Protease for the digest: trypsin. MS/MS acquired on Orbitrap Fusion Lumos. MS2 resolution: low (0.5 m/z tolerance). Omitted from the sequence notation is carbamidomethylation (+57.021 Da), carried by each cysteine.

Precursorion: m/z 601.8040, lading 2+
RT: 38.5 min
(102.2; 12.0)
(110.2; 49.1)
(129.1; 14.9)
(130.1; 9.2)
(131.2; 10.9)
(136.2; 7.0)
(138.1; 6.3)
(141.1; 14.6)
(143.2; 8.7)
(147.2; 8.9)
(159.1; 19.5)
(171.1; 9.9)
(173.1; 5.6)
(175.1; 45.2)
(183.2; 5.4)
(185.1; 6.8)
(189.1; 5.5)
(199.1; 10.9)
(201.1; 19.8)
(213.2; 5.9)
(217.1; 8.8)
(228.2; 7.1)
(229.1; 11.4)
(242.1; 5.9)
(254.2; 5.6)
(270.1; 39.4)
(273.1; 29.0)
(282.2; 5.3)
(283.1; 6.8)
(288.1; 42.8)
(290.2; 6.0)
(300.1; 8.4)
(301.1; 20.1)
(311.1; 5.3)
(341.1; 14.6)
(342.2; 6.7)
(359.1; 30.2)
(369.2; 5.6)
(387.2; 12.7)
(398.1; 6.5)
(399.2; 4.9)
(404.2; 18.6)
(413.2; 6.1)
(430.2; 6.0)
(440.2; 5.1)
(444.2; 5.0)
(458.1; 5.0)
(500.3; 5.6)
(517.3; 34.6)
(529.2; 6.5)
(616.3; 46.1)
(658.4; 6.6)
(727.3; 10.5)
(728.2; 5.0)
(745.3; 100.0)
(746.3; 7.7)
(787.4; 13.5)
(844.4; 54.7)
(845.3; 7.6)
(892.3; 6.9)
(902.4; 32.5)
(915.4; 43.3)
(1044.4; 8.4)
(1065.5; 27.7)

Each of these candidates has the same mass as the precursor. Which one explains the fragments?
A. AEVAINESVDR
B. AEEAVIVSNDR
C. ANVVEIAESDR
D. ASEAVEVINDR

Final answer: D, ASEAVEVINDR.

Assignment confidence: 0.99
Peak identities: 175.1 y1+, 290.2 y2+, 404.2 y3+, 517.3 y4+, 616.3 y5+, 745.3 y6+, 844.4 y7+, 915.4 y8+, 1044.4 y9+, 159.1 b2+, 288.1 b3+, 359.1 b4+, 458.1 b5+, 273.1 y2-NH3+, 387.2 y3-NH3+, 727.3 y6-H2O+, 141.1 b2-H2O+, 270.1 b3-H2O+, 341.1 b4-H2O+, 440.2 b5-H2O+, 131.2 a2+, 430.2 a5+, 658.4 a7+, 746.3 y6+ iso1, 845.3 y7+ iso1